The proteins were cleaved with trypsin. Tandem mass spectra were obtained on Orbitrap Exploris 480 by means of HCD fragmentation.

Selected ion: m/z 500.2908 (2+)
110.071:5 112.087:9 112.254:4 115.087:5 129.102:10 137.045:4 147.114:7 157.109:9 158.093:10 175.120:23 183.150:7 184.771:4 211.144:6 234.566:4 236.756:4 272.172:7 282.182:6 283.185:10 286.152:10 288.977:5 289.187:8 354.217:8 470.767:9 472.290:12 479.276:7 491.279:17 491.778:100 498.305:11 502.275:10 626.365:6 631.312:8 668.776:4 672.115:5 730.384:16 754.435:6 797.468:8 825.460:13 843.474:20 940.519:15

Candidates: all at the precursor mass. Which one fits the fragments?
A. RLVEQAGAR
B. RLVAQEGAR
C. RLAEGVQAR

(A)

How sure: high, 99%
Peaks accounted for:
ion	m/z
y1 +R	175.12
y5	502.28
y6 +E	631.31
y7 +V	730.38
y8 +L	843.47
b4	498.31
b5 +Q	626.37
b7 +AG	754.44
b8 +A	825.46
y1-H2O	157.11
y1-NH3	158.09
y3-NH3	286.15
a8	797.47
p-H2O^2	491.28
p-NH3^2	491.78
imm R-NH3	112.09